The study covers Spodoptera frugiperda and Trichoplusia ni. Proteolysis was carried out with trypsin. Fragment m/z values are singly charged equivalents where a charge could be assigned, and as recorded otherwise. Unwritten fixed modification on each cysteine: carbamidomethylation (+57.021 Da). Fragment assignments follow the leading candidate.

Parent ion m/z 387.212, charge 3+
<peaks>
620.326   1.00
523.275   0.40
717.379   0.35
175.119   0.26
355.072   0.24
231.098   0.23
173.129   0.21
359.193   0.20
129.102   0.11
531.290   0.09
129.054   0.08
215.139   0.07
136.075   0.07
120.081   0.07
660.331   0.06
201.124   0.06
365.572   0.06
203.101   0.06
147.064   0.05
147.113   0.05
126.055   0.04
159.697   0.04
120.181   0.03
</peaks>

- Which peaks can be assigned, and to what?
  173.129 (a2), 175.119 (y1), 201.124 (b2), 203.101 (internal TE-CO), 231.098 (internal TE), 359.193 (y6(2+)), 523.275 (y4), 620.326 (y5), 717.379 (y6)

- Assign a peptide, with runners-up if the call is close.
  * VTELPPPNHR, probability 99%

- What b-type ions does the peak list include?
  b2.

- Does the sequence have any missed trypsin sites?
  Zero.

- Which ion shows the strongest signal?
  It is y5 at m/z 620.326: the last 5 residues (PPNHR), charge 1+.